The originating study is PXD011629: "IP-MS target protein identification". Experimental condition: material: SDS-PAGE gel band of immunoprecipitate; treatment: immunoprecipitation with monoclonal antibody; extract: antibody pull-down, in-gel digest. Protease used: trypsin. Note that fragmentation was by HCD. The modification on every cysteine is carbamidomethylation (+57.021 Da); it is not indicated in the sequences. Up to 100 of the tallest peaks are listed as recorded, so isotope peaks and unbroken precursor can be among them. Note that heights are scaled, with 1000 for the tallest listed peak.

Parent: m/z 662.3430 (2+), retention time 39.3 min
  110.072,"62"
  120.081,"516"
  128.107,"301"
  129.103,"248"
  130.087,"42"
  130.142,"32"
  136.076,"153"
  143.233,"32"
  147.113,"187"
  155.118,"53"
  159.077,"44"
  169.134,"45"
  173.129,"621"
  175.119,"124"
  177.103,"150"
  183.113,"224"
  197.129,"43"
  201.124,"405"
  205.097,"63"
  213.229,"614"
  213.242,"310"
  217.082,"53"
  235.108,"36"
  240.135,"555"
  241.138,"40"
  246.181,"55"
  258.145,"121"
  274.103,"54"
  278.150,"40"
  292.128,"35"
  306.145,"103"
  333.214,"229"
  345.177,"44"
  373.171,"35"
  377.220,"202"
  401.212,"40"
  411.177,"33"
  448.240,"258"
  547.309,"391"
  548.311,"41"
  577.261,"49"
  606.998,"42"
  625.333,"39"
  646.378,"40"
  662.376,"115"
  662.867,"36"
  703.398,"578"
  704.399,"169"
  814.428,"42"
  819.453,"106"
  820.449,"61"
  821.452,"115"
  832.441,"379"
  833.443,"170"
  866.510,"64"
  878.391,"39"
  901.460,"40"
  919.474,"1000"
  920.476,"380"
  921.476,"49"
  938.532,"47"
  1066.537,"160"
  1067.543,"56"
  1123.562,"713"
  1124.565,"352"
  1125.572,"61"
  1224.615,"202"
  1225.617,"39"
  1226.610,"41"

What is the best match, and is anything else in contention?
VTGFSEGVVDSVK
ID confidence: 99%
Other candidates: n/a

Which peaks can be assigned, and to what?
147.113 -> y1 +K, 246.181 -> y2 +V, 333.214 -> y3 +S, 448.240 -> y4 +D, 547.309 -> y5 +V, 646.378 -> y6 +V, 703.398 -> y7 +G, 832.441 -> y8 +E, 919.474 -> y9 +S, 1066.537 -> y10 +F, 1123.562 -> y11 +G, 1224.615 -> y12 +T, 201.124 -> b2 +VT, 258.145 -> b3 +G, 129.103 -> y1-18, 130.087 -> y1-17, 814.428 -> y8-18, 901.460 -> y9-18, 183.113 -> b2-18, 240.135 -> b3-18, 173.129 -> a2, 159.077 -> internal TG, 177.103 -> internal GF-28, 205.097 -> internal GF, 217.082 -> internal SE, 235.108 -> internal FS, 274.103 -> internal SEG, 292.128 -> internal GFS, 306.145 -> internal TGF, 373.171 -> internal SEGV, 120.081 -> Imm-F, 241.138 -> b3-18+i, 548.311 -> y5+i, 704.399 -> y7+i, 833.443 -> y8+i, 920.476 -> y9+i, 921.476 -> y9+2i, 1067.543 -> y10+i, 1124.565 -> y11+i, 1125.572 -> y11+2i, 1225.617 -> y12+i, 1226.610 -> y12+2i